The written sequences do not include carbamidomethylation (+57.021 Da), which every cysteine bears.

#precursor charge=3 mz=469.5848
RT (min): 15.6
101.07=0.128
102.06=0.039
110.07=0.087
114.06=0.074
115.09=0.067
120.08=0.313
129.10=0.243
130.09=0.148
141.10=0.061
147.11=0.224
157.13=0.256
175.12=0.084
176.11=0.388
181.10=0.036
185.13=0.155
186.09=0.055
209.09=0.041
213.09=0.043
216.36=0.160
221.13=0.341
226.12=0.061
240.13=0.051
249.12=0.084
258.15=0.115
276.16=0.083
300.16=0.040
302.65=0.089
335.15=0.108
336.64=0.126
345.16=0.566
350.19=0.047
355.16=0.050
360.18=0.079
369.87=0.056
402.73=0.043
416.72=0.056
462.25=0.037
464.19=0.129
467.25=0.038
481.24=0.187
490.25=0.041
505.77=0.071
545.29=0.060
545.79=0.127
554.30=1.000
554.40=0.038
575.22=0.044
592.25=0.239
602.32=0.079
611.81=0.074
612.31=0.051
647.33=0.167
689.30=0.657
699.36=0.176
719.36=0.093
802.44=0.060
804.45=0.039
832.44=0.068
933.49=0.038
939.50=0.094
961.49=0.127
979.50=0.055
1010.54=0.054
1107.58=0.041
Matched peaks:
- 554.30: y9(2+)
- 157.13: a2
- 129.10: y1-H2O
- 147.11: y1
- 647.33: y11(2+)
- 185.13: b2
- 130.09: y1-NH3
- 101.07: imm. Q
- 545.79: y9-NH3(2+)
- 258.15: y2-H2O
- 939.50: y7
- 719.36: internal-PAHREQ
- 110.07: imm. H
- 276.16: y2
- 611.81: y10(2+)
- 505.77: y8(2+)
- 802.44: y6
- 545.29: y9-H2O(2+)
- 369.87: y9(3+)
- 1010.54: y8
- 355.16: internal-ADPA
- 1107.58: y9
- 300.16: b3
- 102.06: imm. E
- 462.25: internal-PAHR
Rank 1: IADPAHREQLEK
P(correct): 0.99
Chemical formula: C60H99N19O20; Theoretical neutral mass: 1405.7314 Da; Precursor error: +0.8 ppm; Bonds covered: 8 of 11; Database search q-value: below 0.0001; Protein match: Acetyl coenzyme A hydrolase transferase (EmuJ_001087900, A0A068YM40); Location: 446-457

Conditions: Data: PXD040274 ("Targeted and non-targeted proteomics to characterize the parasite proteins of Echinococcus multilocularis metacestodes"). The analysed material came from Echinococcus multilocularis. Recorded for this sample: material: metacestode vesicle tissue; method: nanoLC C18, Q Exactive, data-dependent label-free. The proteins were cleaved with trypsin. Frag. method: HCD.